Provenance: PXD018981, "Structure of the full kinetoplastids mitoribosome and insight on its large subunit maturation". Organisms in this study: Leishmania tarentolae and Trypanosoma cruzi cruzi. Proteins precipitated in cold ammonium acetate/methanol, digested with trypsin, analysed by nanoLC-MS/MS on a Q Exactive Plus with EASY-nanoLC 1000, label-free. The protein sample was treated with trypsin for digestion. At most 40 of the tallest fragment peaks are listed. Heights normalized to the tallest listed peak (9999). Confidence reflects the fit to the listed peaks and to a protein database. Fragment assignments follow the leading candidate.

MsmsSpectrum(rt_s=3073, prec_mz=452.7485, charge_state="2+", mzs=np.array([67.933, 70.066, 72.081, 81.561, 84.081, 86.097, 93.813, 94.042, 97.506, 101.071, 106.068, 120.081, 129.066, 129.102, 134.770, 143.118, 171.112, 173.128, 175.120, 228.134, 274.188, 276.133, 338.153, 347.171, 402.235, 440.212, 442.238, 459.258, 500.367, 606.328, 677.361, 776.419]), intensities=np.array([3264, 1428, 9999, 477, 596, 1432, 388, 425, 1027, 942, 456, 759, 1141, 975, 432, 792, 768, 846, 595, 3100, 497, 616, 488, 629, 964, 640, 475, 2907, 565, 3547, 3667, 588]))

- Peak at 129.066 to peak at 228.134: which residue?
  Taking the difference yields 99.068, in agreement with valine (V), residue mass 99.068.

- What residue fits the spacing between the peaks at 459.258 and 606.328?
  Observed 147.070, residue mass 147.068, matched to phenylalanine (F).

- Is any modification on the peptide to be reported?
  No, there is none to report.

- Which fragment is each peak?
  402.235 -> y4, 459.258 -> y5 +G, 606.328 -> y6 +F, 677.361 -> y7 +A, 129.066 -> b2 +GA, 228.134 -> b3 +V, 129.102 -> y1-H2O, 101.071 -> a2, 143.118 -> internal AV-CO, 171.112 -> internal AV, 276.133 -> internal AFG, 70.066 -> immonium P, 72.081 -> immonium V, 84.081 -> immonium K-NH3, 120.081 -> immonium F

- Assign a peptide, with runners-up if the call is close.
  * GAVAFGPSAK	almost certain, 99%